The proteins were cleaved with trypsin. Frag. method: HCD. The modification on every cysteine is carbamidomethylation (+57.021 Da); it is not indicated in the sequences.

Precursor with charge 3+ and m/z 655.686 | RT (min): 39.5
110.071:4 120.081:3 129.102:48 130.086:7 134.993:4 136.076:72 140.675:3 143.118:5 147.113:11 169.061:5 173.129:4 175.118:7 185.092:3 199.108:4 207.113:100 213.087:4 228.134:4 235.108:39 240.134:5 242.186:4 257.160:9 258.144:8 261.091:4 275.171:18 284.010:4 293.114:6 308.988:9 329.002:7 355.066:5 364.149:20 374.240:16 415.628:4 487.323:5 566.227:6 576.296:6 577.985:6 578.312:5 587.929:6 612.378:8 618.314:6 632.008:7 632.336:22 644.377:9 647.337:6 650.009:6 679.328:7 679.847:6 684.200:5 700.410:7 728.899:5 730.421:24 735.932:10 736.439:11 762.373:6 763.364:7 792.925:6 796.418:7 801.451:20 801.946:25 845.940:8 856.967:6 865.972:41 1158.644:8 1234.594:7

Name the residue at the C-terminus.
It is lysine (K).

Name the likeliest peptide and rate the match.
AYEMALKKYHGWIVQK
Estimated confidence: very strong, 99%

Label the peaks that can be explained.
207.113: a2
136.076: imm Y
129.102: y1-H2O
865.972: y14++
235.108: b2
801.946: y13++ isotope
730.421: y6
801.451: y13++
364.149: b3
275.171: y2
374.240: y3
736.439: y12++ isotope
147.113: y1
735.932: y12++
257.160: y2-H2O
258.144: y2-NH3
845.940: b14++
1158.644: y9
632.008: y15+++
700.410: y11++
130.086: y1-NH3
293.114: internal-YE
566.227: b5
856.967: y14-H2O++
618.314: b10++
650.009: p-NH3+++
487.323: y4
110.071: imm H
228.134: internal-VQ
242.186: internal-LK
261.091: internal-EM